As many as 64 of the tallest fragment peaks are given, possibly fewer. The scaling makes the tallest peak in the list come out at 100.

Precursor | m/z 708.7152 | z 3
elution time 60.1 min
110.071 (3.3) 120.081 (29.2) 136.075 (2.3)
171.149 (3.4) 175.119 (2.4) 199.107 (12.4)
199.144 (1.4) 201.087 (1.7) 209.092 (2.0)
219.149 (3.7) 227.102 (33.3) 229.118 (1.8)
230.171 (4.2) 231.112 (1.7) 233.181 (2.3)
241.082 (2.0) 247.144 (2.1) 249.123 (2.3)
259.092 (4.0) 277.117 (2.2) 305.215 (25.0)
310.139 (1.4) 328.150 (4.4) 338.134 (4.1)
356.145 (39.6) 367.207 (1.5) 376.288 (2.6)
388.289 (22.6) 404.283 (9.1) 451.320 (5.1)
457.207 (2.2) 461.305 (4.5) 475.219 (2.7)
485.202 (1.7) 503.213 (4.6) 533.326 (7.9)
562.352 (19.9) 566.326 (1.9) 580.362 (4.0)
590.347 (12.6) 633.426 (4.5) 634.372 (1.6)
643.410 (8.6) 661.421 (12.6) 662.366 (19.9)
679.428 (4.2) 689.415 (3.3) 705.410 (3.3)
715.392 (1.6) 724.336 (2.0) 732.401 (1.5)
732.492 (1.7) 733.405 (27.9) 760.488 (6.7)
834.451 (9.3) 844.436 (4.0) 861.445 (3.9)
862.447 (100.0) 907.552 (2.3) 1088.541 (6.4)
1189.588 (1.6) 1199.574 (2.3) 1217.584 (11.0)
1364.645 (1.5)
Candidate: unidentified

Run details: Sample: Homo sapiens. Recorded for this sample: material: cells. Proteolysis: trypsin. The method of fragmentation was HCD.